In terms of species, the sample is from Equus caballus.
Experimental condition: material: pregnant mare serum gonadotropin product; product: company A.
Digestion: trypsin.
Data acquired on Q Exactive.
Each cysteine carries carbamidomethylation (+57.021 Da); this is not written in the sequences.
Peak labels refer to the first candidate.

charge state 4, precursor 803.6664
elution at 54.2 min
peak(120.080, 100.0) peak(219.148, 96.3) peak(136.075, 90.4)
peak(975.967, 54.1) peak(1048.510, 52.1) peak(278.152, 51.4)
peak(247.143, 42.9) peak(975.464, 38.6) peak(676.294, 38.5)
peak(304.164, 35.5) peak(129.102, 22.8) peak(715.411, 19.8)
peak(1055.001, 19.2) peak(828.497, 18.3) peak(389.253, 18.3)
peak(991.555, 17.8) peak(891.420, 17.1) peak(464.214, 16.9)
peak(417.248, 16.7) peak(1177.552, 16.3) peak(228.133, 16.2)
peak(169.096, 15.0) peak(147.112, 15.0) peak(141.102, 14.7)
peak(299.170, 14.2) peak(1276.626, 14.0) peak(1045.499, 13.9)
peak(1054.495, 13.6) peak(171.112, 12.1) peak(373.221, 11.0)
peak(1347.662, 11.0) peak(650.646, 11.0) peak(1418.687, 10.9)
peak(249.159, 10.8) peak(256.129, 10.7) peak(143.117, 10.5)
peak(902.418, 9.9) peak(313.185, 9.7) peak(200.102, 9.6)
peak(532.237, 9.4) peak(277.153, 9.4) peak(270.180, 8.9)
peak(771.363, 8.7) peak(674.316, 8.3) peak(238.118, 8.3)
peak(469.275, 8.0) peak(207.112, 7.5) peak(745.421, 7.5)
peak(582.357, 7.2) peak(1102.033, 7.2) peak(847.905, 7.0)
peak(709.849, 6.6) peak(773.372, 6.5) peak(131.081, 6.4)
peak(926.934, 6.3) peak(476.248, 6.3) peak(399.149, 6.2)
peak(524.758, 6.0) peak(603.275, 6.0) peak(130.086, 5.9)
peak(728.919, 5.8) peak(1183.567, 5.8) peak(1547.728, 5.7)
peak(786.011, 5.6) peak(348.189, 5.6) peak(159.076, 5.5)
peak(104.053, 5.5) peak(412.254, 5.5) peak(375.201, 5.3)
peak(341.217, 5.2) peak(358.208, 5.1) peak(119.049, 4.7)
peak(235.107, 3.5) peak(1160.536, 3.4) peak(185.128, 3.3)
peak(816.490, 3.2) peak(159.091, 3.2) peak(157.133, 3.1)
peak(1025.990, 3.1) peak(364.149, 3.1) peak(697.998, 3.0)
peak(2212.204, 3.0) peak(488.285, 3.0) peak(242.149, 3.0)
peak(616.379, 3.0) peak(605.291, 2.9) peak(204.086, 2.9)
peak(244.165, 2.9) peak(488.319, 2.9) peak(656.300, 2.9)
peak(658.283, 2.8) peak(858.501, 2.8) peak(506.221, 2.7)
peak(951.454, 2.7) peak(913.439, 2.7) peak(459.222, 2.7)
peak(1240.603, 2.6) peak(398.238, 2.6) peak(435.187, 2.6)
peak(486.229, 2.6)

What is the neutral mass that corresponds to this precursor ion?
In daltons, 3210.636, from (m/z − 1.00728) × 4.

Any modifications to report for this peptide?
No modifications to list.

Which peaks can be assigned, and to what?
104.053 is imm. M; 120.080 is imm. F; 129.102 is y1-18; 130.086 is y1-17; 131.081 is internal GT-28; 136.075 is imm. Y; 141.102 is internal PA-28; 143.117 is internal GI-28; 147.112 is y1; 157.133 is internal AL-28; 159.076 is internal GT; 169.096 is internal PA; 171.112 is internal GI; 185.128 is internal AL; 200.102 is internal QA; 207.112 is internal SF-28; 219.148 is a2; 228.133 is internal VQ; 235.107 is internal SF; 238.118 is internal GTP-18; 242.149 is internal AAV; 247.143 is b2; 249.159 is internal LY-28; 256.129 is internal GTP; 270.180 is internal VGI; 277.153 is internal LY; 278.152 is y2; 299.170 is internal VQA; 304.164 is b3; 313.185 is internal QAL; 341.217 is internal IVQ; 348.189 is internal ALY; 364.149 is internal SFE; 373.221 is internal PFK; 389.253 is a4; 398.238 is internal GIVQ; 399.149 is internal PDAD; 412.254 is internal IVQA; 417.248 is b4; 435.187 is internal ASFE; 464.214 is y4; 476.248 is internal QALY; 524.758 is y9^2+; 532.237 is internal PASFE; 603.275 is internal PASFEA; 650.646 is y18^3+; 658.283 is y6-18; 676.294 is y6; 709.849 is y13^2+; 715.411 is b7; 828.497 is b8; 847.905 is y15^2+; 891.420 is y16^2+; 926.934 is y17^2+; 951.454 is y8; 975.464 is y18^2+; 975.967 is y18^2+ isotope; 991.555 is b9; 1025.990 is y19^2+; 1045.499 is y20-18^2+; 1048.510 is y9; 1054.495 is y20^2+; 1055.001 is y20^2+ isotope; 1102.033 is y21-18^2+; 1177.552 is y10; 1183.567 is y22-18^2+; 1240.603 is y23-17^2+; 1276.626 is y11; 1347.662 is y12; 1418.687 is y13; 1547.728 is y14

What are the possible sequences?
FVGIVQALYLGTPASFEAAVEPFKPDADMK
Conf.: 0.99

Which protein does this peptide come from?
Uteroglobin (A0A9L0R2T0), residues 118 to 147.

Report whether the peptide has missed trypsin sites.
No missed cleavages.